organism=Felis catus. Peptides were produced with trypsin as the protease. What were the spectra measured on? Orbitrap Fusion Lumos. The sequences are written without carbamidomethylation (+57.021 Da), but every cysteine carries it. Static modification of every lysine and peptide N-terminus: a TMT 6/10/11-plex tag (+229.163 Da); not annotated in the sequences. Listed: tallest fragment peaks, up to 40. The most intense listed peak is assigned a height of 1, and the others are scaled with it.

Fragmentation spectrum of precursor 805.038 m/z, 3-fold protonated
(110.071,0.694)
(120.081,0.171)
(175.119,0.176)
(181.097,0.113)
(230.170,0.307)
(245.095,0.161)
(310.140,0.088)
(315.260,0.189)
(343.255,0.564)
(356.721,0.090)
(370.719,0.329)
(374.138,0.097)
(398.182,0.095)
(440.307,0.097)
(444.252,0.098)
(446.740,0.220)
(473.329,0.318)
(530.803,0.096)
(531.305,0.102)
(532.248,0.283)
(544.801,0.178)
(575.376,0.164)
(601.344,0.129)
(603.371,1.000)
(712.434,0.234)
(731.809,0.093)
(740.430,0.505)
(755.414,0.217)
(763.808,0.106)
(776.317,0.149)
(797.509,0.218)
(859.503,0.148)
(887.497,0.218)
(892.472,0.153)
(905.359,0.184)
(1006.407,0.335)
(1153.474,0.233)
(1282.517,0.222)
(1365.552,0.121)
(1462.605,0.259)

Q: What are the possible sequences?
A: IPYHFPM[+15.9949]EFTEEDNQDR 99%

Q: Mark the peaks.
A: 110.071 (imm. H); 120.081 (imm. F); 175.119 (y1); 230.170 (tag ion); 245.095 (int PM[+15.9949]); 315.260 (a1); 343.255 (b1); 370.719 (b4++); 374.138 (int PM[+15.9949]E); 398.182 (int PYH); 440.307 (b2); 444.252 (b5++); 532.248 (y4); 575.376 (a3); 603.371 (b3); 712.434 (a4); 731.809 (y12-CH4SO++); 740.430 (b4); 763.808 (y12++); 776.317 (y6); 859.503 (a5); 887.497 (b5); 905.359 (y7); 1006.407 (y8); 1153.474 (y9); 1282.517 (y10); 1365.552 (y11-CH4SO); 1462.605 (y12-CH4SO)

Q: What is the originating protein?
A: Clusterin (CLU, A0ABI7ZKA1), residues 275 to 291.

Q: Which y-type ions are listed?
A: y1, y4, y6, y7, y8, y9, y10 and y12.